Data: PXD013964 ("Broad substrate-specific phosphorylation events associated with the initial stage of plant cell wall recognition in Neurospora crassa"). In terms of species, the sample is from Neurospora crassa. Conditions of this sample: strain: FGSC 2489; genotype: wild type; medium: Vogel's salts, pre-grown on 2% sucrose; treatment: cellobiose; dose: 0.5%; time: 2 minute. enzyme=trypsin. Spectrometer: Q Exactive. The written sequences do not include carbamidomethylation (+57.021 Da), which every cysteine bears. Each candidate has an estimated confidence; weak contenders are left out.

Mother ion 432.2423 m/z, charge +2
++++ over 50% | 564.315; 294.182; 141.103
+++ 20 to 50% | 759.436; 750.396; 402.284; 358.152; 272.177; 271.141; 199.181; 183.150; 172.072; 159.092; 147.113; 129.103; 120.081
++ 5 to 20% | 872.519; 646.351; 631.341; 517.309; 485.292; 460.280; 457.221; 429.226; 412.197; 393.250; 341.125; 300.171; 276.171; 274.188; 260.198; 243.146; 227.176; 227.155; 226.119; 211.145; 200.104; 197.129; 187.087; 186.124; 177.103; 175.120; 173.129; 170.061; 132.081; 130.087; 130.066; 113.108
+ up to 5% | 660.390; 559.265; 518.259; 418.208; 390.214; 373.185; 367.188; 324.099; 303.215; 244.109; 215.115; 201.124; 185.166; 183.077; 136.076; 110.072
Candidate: LWGNVFK (99%)
Molecular formula: C43H62N10O9
Theoretical neutral mass: 862.4701 Da
Mass error: -0.1 ppm
Intensity explained: 43%
Backbone bonds with an ion: 5 of 6
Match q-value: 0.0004
From protein: Zuotin (NCU03009, Q1K934)
Protein positions: 192-198
Protein's organism: Neurospora crassa
Neutral mass: 862.470 Da
Ion assignments: imm F at 120.08; y1-H2O at 129.10; y1-NH3 at 130.09; y1 at 147.11; imm W at 159.09; GNV internal at 271.14; a2 at 272.18; y2-H2O at 276.17; y2 at 294.18; b2 at 300.17; WGN internal at 358.15; y6-NH3++ at 367.19; y3 at 393.25; GNVF internal at 418.21; WGNV internal at 457.22; y5 at 564.32; y6 at 750.40